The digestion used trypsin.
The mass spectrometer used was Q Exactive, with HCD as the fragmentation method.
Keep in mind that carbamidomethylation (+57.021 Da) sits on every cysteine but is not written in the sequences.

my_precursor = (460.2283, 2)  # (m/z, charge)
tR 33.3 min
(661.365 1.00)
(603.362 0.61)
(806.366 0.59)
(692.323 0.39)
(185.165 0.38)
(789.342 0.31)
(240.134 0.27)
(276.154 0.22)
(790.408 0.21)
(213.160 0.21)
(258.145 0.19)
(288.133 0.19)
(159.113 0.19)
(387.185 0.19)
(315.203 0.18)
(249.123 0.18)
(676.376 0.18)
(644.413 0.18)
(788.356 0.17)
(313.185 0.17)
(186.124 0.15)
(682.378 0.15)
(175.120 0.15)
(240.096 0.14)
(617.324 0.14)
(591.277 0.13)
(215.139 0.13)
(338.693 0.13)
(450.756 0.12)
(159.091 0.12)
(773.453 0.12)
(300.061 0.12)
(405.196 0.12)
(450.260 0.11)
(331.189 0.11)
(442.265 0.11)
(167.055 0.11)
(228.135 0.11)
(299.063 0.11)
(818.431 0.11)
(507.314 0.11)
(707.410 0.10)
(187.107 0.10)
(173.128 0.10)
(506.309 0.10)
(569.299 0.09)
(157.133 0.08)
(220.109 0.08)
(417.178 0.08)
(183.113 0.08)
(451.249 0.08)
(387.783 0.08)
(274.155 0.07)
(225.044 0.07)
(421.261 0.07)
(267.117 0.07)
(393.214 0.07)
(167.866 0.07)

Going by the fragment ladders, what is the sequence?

The precursor's neutral mass is 918.442 Da, given m/z 460.2283 and charge 2+.

y series | from C-terminus | start H2O + H+ (19.018):
y2 276.154: +257.136 = a gap (could be A + W, or E + K, or R + T, in either order)
y3 405.196: +129.042 = E
y4 591.277: +186.081 = W
y5 692.323: +101.046 = T
y6 806.366: +114.043 = N
Mass difference, last y ion to MH+: 113.08 = L/I

Sequence with mass gaps: LNTWE[gap 257.136]. Mass does not tell L from I, so L stands for either.

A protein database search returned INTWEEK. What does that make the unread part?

- EK: calculated 257.138, observed 257.136
Total: 918.445 Da calculated, 918.442 Da from the precursor.

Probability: 0.99
Labelled peaks:
mz,ion
806.366,y_6
692.323,y_5
789.342,y_6-NH3
276.154,y_2
258.145,y_2-H2O
387.185,y_3-H2O
788.356,y_6-H2O
591.277,y_4
159.091,imm(W)
405.196,y_3
228.135,b_2
417.178,int. TWE